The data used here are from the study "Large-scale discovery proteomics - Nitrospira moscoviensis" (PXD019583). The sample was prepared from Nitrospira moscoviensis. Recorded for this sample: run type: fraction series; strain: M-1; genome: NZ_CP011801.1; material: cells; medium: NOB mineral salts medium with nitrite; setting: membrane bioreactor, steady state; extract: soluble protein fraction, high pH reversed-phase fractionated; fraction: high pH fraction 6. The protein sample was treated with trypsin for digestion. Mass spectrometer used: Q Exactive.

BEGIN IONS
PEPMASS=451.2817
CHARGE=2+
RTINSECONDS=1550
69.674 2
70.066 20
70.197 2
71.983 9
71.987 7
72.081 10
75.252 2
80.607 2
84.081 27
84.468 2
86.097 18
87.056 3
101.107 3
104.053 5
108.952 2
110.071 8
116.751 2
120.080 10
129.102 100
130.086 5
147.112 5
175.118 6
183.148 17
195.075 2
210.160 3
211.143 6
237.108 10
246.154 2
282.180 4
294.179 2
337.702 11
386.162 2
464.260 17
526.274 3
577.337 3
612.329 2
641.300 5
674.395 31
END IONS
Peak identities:
- y1 +R, 175.118
- y2 +A, 246.154
- y4 +AF, 464.260
- y5 +I, 577.337
- y6 +P, 674.395
- y6++, 337.702
- b2-H2O, 210.160
- b2-NH3, 211.143
- a1, 101.107
- internal PIA, 282.180
- imm P, 70.066
- imm V, 72.081
- imm K-NH3, 84.081
- imm L/I, 86.097
- imm F, 120.080
Putative IDs: {"KVPIAFAR": "99%"}
Molecular formula: C43H72N12O9
Calculated mass: 900.5545 Da
Error: -6.3 ppm
Matched intensity: 46%
Bond coverage: 5 of 7
Source protein: protein-secreting ATPase (gspE, A0A0K2GD48)
Organism: Nitrospira moscoviensis
Observed mass: 900.549 Da
Residues whose order the peaks leave open: K1-V2, A5-F6